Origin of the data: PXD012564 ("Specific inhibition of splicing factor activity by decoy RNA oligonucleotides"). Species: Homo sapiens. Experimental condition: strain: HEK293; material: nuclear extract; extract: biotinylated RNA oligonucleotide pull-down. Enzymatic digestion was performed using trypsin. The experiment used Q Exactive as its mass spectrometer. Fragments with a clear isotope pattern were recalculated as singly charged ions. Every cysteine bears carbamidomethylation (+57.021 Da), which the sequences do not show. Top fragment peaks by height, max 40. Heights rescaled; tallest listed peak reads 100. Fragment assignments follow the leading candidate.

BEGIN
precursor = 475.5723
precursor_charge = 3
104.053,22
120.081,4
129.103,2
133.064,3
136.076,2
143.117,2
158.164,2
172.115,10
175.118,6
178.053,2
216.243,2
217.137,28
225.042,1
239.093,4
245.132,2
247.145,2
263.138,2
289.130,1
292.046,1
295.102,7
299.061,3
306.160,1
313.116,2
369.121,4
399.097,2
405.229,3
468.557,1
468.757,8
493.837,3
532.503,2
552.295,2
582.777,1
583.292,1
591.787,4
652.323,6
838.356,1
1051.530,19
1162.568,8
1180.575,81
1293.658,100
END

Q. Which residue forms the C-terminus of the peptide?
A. R = arginine.

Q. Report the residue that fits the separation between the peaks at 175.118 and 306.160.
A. The distance between the peaks is 131.042, which fits the residue mass of methionine (M), 131.040.

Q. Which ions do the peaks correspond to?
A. y1 175.118; y2 306.160; y3 405.229; y4 552.295; y7 2+ 468.757; y8 1051.530; y9 1180.575; y10 1293.658; b2 245.132; y2-NH3 289.130; y9-H2O 1162.568; a2 217.137; FV internal 247.145; immonium M 104.053; immonium F 120.081

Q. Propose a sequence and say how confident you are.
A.
  MLEDRDLFVMR: near certain, 99%